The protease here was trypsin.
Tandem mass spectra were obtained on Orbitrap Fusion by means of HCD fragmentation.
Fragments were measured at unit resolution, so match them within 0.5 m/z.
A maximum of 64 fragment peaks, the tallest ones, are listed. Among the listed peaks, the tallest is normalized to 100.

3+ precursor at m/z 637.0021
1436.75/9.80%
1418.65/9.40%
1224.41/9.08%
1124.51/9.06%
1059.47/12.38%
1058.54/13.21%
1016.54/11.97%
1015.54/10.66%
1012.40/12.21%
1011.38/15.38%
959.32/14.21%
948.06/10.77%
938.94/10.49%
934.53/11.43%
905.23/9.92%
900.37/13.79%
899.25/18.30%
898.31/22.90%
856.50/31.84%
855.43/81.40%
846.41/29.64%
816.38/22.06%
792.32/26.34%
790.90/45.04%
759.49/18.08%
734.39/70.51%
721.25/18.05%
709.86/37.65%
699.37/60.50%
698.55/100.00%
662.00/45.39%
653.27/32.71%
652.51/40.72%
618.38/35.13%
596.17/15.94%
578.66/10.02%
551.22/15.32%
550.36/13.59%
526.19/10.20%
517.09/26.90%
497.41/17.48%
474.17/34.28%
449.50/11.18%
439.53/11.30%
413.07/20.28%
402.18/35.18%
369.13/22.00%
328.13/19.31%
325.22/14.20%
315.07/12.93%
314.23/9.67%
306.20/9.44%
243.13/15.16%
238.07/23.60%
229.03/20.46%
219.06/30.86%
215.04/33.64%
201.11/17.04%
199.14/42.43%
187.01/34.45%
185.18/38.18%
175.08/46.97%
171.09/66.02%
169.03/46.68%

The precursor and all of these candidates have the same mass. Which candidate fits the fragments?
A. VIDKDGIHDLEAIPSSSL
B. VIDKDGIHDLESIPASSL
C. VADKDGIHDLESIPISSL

VIDKDGIHDLESIPASSL, listed as B. Matching the b and y ions to the spectrum gives 10 for A, 12 for B and 7 for C.

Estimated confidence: 98%
Ions assigned: [(219.06, "y2 +SL"), (306.20, "y3 +S"), (474.17, "y5 +PA"), (328.13, "b3 +VID"), (497.41, "b9^2"), (618.38, "b11^2 +LE"), (662.00, "b12^2 +S"), (846.41, "b16^2"), (201.11, "y2-H2O"), (185.18, "a2")]